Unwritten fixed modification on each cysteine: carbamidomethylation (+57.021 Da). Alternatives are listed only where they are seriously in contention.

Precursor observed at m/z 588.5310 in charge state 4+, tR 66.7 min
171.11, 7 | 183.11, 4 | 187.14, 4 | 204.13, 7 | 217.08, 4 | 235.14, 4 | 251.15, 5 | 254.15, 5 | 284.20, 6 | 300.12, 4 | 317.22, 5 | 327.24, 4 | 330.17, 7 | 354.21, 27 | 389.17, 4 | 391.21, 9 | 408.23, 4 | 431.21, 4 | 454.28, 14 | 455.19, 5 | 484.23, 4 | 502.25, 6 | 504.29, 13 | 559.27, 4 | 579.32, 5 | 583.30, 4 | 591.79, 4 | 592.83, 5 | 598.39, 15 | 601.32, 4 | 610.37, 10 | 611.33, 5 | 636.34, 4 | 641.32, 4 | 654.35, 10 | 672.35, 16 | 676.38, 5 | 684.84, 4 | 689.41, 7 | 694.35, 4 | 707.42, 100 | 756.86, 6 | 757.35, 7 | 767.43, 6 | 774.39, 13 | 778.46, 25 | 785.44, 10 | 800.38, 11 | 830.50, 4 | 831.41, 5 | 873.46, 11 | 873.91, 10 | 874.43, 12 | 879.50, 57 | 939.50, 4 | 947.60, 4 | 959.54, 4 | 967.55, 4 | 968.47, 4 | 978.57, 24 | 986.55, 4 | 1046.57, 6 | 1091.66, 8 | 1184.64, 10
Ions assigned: y16++ = 800.38 | y17++ = 873.91 | y2 = 204.13 | y15++ = 756.86 | y8 = 831.41 | y9 = 968.47 | y4 = 408.23 | y11++ = 591.79 | y7 = 694.35 | y12++ = 641.32 | y13++ = 684.84
Candidate: DAFGTIFSGSSVVDHHNTAGFGK
Chance of being right: 0.90
Molecular formula: C104H151N29O34; Calculated mass: 2350.0978 Da; Precursor error: -1.2 ppm; Explained intensity: 10%; Bonds covered: 11 of 22; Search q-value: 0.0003; Protein's organism: Segatella baroniae; Measured neutral mass: 2350.095 Da; Order taken from the database: D1-I6, G9-S10, V13-D14, N17-A19, G20-F21, G22-K23
Probably mixed in: LGIATSELVTAPGVHLGK (3+, m/z 588.34): b2 = 171.11 | b3 = 284.20 | y3 = 317.22 | y4 = 454.28 | y6 = 610.37 | b7 = 672.35 | y7 = 707.42 | y8 = 778.46 | b8 = 785.44 | y9 = 879.50 | y10 = 978.57 | y11 = 1091.66

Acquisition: The origin of the sample is Segatella baroniae B14. Sample details: strain: B14; material: cells; medium: M2-B. Protease used: trypsin. Instrument: Q Exactive HF (fragmentation by HCD).